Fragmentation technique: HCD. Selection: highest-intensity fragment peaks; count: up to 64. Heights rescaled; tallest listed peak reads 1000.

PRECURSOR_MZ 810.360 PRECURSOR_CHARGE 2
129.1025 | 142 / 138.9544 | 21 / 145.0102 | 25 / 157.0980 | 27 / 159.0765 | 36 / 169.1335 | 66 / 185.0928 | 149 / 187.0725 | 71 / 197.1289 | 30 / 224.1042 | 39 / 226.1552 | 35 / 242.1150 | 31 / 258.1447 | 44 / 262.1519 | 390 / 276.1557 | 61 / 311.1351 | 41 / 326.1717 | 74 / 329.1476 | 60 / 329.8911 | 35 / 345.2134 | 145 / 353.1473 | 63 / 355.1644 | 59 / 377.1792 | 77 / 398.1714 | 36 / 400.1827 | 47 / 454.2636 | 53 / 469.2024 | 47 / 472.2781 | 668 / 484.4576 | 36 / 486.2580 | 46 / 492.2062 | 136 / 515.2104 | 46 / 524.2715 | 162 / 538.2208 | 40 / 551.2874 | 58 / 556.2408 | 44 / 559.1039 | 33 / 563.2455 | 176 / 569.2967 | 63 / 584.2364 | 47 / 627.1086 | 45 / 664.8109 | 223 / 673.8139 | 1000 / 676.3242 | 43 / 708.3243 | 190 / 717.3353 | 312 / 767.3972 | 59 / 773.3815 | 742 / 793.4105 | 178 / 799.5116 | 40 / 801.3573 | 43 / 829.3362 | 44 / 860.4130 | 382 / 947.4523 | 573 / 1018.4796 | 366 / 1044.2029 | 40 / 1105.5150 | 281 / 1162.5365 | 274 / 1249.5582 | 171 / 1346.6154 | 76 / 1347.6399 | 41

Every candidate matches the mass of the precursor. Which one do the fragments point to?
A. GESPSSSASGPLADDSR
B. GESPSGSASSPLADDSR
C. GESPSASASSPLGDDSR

B - GESPSGSASSPLADDSR. b and y ions matched to peaks: 12 for A, 17 for B and 9 for C.

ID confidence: 0.90
Fragment assignments: {"262.1519": "y2", "377.1792": "y3", "492.2062": "y4", "563.2455": "y5", "676.3242": "y6", "773.3815": "y7", "860.4130": "y8", "947.4523": "y9", "1018.4796": "y10", "1105.5150": "y11", "1162.5365": "y12", "1249.5582": "y13", "1346.6154": "y14", "673.8139": "y14 2+", "717.3353": "y15 2+", "187.0725": "b2", "515.2104": "b6", "664.8109": "y14-H2O 2+", "708.3243": "y15-H2O 2+", "353.1473": "b4-H2O", "584.2364": "b7-H2O", "829.3362": "b10-H2O", "159.0765": "a2", "801.3573": "parent-H2O 2+", "157.0980": "SP-CO internal", "185.0928": "SP internal", "224.1042": "PSG-H2O internal", "242.1150": "PSG internal", "329.1476": "SPSG internal", "400.1827": "PSGSA internal"}